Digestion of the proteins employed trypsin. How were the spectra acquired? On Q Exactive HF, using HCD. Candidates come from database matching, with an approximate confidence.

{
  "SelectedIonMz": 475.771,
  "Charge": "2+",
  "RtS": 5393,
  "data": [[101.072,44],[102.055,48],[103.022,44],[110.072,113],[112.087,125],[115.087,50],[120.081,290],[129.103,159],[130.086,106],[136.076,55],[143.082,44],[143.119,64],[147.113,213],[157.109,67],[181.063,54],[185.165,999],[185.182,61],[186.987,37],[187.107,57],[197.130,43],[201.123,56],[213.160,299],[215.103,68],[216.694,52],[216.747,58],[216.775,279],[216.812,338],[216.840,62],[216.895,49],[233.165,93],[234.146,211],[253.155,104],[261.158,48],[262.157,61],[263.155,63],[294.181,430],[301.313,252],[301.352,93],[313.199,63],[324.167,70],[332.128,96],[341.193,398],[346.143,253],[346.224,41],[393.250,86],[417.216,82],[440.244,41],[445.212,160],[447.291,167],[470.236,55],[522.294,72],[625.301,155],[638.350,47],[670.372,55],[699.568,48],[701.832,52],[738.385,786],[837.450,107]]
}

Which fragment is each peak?
147.113 y1, 294.181 y2, 393.250 y3, 522.294 y4, 625.301 y5, 738.385 y6, 837.450 y7, 213.160 b2, 129.103 y1-H2O, 130.086 y1-NH3, 185.165 a2, 332.128 internal CEV, 346.143 internal LCE, 445.212 internal VLCE, 102.055 immonium E, 120.081 immonium F

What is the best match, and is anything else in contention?
LVLCEVFK [99%]

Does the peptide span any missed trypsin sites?
No.

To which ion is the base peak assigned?
The peak at m/z 185.165 is the ion a2, which here means the first 2 residues (LV), charge 1+, minus CO.

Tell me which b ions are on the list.
b2.